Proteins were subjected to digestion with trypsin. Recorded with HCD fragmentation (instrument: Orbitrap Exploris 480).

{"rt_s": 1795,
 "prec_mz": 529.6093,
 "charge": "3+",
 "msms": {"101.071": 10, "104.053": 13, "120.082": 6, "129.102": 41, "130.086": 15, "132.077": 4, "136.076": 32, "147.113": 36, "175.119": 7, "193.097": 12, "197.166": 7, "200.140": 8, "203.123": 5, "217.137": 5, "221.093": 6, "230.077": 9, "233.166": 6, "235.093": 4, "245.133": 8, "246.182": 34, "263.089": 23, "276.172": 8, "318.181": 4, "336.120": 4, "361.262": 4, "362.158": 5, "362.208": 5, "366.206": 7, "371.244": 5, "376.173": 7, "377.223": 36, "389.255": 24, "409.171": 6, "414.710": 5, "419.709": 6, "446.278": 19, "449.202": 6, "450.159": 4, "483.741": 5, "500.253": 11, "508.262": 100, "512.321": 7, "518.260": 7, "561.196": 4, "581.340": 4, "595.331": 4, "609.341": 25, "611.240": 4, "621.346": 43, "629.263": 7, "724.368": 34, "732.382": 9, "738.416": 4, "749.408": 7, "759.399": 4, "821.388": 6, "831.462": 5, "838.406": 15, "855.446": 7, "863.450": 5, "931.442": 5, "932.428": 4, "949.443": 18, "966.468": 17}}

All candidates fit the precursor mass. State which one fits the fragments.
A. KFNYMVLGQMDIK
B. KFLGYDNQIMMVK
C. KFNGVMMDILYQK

Choice B, KFLGYDNQIMMVK. Matched b and y ions by option: 2 for A, 16 for B and 2 for C.

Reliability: confident, 99%
Assignments: 101.071 (imm. Q); 104.053 (imm. M); 120.082 (imm. F); 129.102 (y1-H2O); 130.086 (y1-NH3); 136.076 (imm. Y); 147.113 (y1); 193.097 (int GY-CO); 217.137 (int IM-CO); 221.093 (int GY); 230.077 (int DN); 235.093 (int MM-CO); 245.133 (int IM); 246.182 (y2); 263.089 (int MM); 276.172 (b2); 318.181 (int FLG); 336.120 (int GYD); 361.262 (a3); 362.158 (int MMV); 371.244 (b3-H2O); 376.173 (int IMM); 377.223 (y3); 389.255 (b3); 419.709 (b7^2); 446.278 (b4); 449.202 (int LGYD); 483.741 (b8^2); 508.262 (y4); 609.341 (b5); 621.346 (y5); 724.368 (b6); 732.382 (y6-NH3); 749.408 (y6); 821.388 (b7-NH3); 838.406 (b7); 863.450 (y7); 949.443 (b8-NH3); 966.468 (b8)